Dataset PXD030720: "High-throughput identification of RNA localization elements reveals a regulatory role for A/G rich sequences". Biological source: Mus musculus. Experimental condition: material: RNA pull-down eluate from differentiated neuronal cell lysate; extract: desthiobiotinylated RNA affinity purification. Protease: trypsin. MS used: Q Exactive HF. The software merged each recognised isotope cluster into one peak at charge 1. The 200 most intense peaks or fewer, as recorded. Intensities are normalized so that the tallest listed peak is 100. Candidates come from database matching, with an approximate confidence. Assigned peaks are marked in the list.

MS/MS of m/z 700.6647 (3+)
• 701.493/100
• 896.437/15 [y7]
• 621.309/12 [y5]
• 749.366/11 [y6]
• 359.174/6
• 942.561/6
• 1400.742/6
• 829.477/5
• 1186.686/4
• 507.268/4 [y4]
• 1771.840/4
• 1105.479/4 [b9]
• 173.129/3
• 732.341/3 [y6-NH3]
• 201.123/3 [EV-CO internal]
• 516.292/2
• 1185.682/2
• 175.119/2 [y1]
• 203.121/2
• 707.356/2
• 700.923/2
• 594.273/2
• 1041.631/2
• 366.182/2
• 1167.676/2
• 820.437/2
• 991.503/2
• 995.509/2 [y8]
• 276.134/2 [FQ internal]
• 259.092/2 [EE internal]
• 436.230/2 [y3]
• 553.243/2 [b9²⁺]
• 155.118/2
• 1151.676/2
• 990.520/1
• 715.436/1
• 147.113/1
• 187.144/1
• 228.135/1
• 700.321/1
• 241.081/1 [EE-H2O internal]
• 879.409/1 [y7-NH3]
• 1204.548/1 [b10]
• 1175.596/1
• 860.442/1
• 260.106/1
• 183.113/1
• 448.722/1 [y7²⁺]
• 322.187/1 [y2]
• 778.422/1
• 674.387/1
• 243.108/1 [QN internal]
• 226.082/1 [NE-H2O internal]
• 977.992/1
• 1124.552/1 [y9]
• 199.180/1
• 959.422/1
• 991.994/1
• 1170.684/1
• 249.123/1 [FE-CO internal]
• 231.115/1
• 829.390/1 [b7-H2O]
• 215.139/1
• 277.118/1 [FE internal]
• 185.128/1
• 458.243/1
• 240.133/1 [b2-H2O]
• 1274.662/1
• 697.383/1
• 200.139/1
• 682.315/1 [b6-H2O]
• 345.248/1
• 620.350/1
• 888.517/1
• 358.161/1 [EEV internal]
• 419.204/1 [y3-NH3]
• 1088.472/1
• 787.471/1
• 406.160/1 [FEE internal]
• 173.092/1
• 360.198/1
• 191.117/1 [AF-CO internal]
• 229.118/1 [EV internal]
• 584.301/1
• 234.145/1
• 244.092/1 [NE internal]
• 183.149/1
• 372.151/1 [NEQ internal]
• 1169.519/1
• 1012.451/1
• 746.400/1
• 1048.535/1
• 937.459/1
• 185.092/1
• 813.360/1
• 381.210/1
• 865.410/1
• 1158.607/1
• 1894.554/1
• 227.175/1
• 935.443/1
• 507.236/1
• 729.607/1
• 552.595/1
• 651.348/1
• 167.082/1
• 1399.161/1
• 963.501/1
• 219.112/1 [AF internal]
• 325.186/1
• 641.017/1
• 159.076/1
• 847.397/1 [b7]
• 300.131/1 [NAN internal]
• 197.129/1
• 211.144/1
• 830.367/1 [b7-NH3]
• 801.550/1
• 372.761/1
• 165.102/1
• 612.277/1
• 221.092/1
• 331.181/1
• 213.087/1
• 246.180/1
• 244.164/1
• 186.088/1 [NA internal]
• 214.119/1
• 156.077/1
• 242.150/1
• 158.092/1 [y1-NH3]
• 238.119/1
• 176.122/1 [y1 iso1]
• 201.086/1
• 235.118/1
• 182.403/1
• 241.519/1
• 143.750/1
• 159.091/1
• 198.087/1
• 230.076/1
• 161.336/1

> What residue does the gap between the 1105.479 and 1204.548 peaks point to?
Between the peaks lies a gap of 99.069, matching valine (V), for which the residue mass is 99.068.

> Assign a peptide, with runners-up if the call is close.
EKNEQAFEEVFQNANFR [99%]